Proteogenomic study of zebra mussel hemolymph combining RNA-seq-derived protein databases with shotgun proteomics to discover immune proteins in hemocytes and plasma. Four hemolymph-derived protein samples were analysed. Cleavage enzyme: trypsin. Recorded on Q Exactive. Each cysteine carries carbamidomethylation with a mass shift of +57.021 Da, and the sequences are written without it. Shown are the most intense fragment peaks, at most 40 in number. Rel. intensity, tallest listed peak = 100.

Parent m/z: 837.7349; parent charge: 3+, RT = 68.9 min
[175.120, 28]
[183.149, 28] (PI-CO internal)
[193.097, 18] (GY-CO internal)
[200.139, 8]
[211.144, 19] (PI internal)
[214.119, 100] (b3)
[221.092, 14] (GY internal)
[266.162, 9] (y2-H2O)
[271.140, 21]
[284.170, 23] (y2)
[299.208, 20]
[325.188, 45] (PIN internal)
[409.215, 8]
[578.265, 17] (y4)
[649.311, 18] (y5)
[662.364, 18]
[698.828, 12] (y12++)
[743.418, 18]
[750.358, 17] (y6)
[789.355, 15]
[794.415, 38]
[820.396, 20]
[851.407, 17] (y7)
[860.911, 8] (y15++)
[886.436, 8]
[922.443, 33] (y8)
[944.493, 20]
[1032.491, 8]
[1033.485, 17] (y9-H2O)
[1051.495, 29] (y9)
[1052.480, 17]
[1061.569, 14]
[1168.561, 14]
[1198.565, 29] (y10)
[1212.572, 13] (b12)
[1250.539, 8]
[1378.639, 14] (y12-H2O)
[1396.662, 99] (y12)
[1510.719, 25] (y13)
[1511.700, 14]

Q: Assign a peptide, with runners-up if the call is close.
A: AAAIGYEDPINPTFEATTAMYHK
Estimated confidence: very high, 99%

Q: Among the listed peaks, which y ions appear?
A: y2, y4, y5, y6, y7, y8, y9, y10, y12, y13 and y15.

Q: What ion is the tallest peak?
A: That peak, m/z 214.119, is b3: the first 3 residues (AAA), charge 1+.

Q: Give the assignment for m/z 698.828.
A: The signal at m/z 698.828 is annotated y12++: the last 12 residues (PTFEATTAMYHK), charge 2+.

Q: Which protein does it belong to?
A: Proline dehydrogenase (DPMN_012428, A0A9D4N3E8), residues 465 to 487.